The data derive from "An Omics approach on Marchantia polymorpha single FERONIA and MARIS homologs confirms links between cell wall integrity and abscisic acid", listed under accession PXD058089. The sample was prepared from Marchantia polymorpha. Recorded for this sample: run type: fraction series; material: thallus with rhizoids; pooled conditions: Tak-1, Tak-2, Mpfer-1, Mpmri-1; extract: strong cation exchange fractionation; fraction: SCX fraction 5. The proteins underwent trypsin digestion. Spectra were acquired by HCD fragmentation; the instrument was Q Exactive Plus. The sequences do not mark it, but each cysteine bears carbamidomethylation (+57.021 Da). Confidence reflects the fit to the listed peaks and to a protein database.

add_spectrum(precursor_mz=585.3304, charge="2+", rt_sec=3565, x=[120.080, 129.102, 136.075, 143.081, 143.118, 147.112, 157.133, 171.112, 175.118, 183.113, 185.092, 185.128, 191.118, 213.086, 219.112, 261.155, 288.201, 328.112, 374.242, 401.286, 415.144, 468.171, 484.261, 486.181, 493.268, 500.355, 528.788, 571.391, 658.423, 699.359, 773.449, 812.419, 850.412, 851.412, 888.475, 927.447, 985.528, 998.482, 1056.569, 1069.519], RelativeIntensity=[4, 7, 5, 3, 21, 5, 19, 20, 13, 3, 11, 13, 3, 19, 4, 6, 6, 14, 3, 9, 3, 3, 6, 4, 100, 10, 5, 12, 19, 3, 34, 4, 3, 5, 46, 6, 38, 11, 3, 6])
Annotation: y1+ (175.118), y2+ (288.201), y3+ (401.286), y4+ (500.355), y5+ (571.391), y6+ (658.423), y7+ (773.449), y8+ (888.475), y9+ (985.528), y9++ (493.268), y10+ (1056.569), y10++ (528.788), b2+ (185.128), y9-H2O++ (484.261), a2+ (157.133), internal-AV-CO (143.118), internal-AV (171.112), internal-PD-CO (185.092), internal-PD (213.086), internal-PDD (328.112), internal-PDDS (415.144), internal-PDDSA (486.181)
Candidate: IAPDDSAVIIR (firm)
PTMs: none; Elemental formula: C51H88N14O17; Calculated monoisotopic mass: 1168.6452 Da; Precursor error: +0.9 ppm; Bond coverage: 10 of 10; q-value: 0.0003; Order not fixed by the main ion series: none